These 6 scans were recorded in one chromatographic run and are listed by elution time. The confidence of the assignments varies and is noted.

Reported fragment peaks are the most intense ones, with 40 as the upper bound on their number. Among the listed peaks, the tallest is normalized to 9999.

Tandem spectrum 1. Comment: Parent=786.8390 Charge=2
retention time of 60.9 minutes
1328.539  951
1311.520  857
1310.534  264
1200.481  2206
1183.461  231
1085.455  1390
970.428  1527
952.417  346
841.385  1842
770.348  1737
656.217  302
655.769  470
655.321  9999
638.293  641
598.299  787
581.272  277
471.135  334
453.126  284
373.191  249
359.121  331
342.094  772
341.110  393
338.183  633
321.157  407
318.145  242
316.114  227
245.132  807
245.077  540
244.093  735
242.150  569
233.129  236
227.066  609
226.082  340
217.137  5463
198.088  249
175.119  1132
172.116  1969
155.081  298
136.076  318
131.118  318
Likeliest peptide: MLQDDEADGPYYR [near certain]
Monoisotopic mass: 1571.6562 Da
What each peak is: 136.076 [immonium Y] | 155.081 [GP internal] | 175.119 [y1] | 217.137 [a2] | 227.066 [DE-H2O internal] | 242.150 [LQ internal] | 244.093 [QD internal] | 245.077 [DE internal] | 245.132 [b2] | 316.114 [DEA internal] | 318.145 [GPY internal] | 321.157 [y2-NH3] | 338.183 [y2] | 359.121 [QDD internal] | 373.191 [b3] | 581.272 [y4-NH3] | 598.299 [y4] | 638.293 [y5-NH3] | 655.321 [y5] | 655.769 [y11-H2O^2] | 770.348 [y6] | 841.385 [y7] | 952.417 [y8-H2O] | 970.428 [y8] | 1085.455 [y9] | 1183.461 [y10-NH3] | 1200.481 [y10] | 1310.534 [y11-H2O] | 1311.520 [y11-NH3] | 1328.539 [y11]

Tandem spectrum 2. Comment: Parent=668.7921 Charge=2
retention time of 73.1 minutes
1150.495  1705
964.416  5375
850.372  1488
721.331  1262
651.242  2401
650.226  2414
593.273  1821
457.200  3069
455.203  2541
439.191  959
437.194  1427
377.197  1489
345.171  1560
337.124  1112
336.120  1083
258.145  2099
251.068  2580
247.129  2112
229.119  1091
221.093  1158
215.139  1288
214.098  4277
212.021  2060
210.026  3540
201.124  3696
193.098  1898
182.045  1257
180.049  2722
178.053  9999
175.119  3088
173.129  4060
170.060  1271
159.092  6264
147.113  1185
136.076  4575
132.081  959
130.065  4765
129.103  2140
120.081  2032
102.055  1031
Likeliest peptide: unassigned

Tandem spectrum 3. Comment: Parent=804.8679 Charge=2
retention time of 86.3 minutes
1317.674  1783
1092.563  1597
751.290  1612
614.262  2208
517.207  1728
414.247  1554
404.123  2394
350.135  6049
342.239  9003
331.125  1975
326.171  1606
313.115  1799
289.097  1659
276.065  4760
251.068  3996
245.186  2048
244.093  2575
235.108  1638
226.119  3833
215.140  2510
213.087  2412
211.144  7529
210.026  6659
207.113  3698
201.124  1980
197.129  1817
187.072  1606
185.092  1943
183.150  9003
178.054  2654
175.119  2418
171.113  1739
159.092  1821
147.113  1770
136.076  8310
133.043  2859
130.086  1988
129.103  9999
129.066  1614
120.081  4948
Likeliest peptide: AYDASNEIGAC(cam)DPLL [likely]
What each peak is: 133.043 [immonium C(cam)] | 136.076 [immonium Y] | 207.113 [a2] | 235.108 [b2] | 245.186 [y2] | 289.097 [GAC(cam) internal] | 313.115 [SNE-H2O internal] | 326.171 [DPL internal] | 331.125 [SNE internal] | 342.239 [y3] | 350.135 [b3] | 404.123 [GAC(cam)D internal] | 751.290 [b7]

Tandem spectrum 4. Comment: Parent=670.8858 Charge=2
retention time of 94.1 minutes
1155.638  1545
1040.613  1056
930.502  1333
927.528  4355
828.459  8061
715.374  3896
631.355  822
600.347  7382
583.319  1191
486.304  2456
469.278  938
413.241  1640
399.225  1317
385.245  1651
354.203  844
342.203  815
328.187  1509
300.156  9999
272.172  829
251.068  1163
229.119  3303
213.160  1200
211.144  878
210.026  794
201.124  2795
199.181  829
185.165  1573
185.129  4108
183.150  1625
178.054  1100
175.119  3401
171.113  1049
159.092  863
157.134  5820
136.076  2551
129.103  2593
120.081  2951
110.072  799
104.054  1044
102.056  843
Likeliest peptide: ALDLVLDNPTIR isolated at M+1 [near certain]
Monoisotopic mass: 1338.7507 Da
What each peak is: 157.134 [a2] | 175.119 [y1] | 185.129 [b2] | 185.165 [LV-CO internal] | 201.124 [LD-CO internal] | 213.160 [LV internal] | 229.119 [LD internal] | 300.156 [b3] | 328.187 [DLV internal] | 342.203 [LDL internal] | 385.245 [a4] | 413.241 [b4] | 469.278 [y4-NH3] | 486.304 [y4] | 583.319 [y5-NH3] | 600.347 [y5] | 715.374 [y6] | 828.459 [y7] | 927.528 [y8] | 1040.613 [y9] | 1155.638 [y10]

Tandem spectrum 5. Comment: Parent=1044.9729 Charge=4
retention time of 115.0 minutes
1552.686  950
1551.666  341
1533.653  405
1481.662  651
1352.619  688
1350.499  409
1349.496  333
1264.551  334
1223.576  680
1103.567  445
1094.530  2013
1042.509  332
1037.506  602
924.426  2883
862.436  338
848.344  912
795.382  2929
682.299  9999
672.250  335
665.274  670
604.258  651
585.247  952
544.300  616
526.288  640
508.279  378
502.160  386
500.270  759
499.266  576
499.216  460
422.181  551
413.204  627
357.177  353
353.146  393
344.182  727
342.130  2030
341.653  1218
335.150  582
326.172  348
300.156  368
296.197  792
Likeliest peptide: VTLETPDGTQSFDC(cam)PEDVYILDQAEEEGLELPYSC(cam)R isolated at M+1 [very likely]
Monoisotopic mass: 4174.8511 Da
What each peak is: 296.197 [b3-H2O] | 300.156 [EGL internal] | 326.172 [TLE-H2O internal] | 335.150 [y2] | 341.653 [y5^2] | 342.130 [PED internal] | 344.182 [TLE internal] | 357.177 [LDQ internal] | 422.181 [y3] | 499.216 [PDGTQ internal] | 502.160 [DC(cam)PE internal] | 526.288 [b5-H2O] | 544.300 [b5] | 585.247 [y4] | 604.258 [PEDVY internal] | 665.274 [y5-NH3] | 682.299 [y5] | 795.382 [y6] | 924.426 [y7] | 1037.506 [y8] | 1042.509 [b10] | 1094.530 [y9] | 1223.576 [y10] | 1352.619 [y11] | 1481.662 [y12] | 1533.653 [b14-H2O] | 1551.666 [b14] | 1552.686 [y13]

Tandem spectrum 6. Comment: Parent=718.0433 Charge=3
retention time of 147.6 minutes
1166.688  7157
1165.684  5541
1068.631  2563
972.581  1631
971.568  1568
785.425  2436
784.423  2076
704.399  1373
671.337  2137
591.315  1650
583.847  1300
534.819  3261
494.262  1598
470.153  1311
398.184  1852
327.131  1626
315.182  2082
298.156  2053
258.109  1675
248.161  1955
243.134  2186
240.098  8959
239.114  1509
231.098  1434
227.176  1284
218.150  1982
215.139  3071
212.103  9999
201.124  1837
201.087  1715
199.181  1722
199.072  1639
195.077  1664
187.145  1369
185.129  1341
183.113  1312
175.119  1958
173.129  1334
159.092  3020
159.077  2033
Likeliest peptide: EQSDPNWKPPPEAVITLTK isolated at M+2 [toss-up] / EQSDPN(deam)WKPPPEAVITLTK isolated at M+1 [long shot]
Deamidation and a 13C precursor both add about 1 Da.
What each peak is for the first candidate: 159.092 [immonium W] | 240.098 [b2-H2O] | 248.161 [y2] | 258.109 [b2] | 327.131 [b3-H2O] | 398.184 [PNW internal] | 494.262 [PPEAV internal] | 534.819 [y10^2] | 591.315 [PPPEAV internal] | 1068.631 [y10] | 1165.684 [y11] | 1166.688 [y11 isotope]

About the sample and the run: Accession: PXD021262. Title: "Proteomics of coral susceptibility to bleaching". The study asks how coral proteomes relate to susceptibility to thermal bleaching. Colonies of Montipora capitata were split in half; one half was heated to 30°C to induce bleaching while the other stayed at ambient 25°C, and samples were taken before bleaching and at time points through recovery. The sample: organism: Montipora capitata; material: coral tissue and skeletal matrix. Digest: trypsin. Instrument = Q Exactive; fragmentation = HCD.